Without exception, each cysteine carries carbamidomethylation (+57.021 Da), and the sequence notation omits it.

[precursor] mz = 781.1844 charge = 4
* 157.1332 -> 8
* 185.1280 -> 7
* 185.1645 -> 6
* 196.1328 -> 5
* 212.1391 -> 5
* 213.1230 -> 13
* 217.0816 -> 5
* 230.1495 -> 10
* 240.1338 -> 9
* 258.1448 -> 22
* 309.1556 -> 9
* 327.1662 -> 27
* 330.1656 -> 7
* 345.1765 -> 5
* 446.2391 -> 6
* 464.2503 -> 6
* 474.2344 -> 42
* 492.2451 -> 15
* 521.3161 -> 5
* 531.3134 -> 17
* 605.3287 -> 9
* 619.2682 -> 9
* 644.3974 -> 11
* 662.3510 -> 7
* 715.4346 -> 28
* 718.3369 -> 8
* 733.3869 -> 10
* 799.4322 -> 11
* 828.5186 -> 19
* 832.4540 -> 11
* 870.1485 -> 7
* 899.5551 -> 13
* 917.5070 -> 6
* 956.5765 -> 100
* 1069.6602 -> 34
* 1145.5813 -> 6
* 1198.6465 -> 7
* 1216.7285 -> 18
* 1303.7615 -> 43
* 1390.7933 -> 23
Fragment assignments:
- y_23++, 1198.6465
- y_23+++, 799.4322
- y_24+++, 832.4540
- y_25+++, 870.1485
- b_2, 185.1280
- a_2, 157.1332
Top hit: ALSEILVNTANSAVARMAAGLQLKNHLTSK - 0.60

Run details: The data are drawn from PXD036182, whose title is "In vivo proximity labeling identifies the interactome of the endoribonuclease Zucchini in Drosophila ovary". In terms of species, the sample is from Drosophila melanogaster. Sample conditions: material: ovary; genotype: transgenic Zucchini-TurboID; treatment: bait: Zucchini-TurboID; extract: streptavidin-enriched biotinylated peptides. Digested with trypsin. The measurements used Orbitrap Eclipse as the mass spectrometer and HCD for fragmentation.